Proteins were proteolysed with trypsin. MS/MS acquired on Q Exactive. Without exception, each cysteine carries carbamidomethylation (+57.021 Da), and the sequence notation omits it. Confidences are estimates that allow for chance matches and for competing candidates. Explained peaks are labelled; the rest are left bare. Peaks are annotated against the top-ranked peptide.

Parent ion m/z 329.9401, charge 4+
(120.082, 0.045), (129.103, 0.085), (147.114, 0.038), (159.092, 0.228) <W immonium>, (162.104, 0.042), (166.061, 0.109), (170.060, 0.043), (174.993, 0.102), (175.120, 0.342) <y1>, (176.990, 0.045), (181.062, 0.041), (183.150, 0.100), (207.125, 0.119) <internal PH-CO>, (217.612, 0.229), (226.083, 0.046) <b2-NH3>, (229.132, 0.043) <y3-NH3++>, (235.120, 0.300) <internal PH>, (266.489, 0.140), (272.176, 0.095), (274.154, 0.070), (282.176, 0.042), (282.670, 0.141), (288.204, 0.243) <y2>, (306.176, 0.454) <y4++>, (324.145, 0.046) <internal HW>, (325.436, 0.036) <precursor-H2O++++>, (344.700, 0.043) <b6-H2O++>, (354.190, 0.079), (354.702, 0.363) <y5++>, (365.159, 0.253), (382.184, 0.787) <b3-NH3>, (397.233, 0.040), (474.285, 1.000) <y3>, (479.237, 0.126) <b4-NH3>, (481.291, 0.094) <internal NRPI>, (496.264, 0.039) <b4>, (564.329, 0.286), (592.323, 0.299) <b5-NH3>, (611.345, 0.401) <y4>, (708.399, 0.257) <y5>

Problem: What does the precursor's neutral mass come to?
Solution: 1315.731 Da, obtained as 4 × (m/z − 1.00728).

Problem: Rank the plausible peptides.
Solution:
- QNRPIPHWIR | near certain, 99%

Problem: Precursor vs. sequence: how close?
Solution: Theoretical m/z = 329.9388, thus error = +3.9 ppm.

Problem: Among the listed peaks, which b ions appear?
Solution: b4.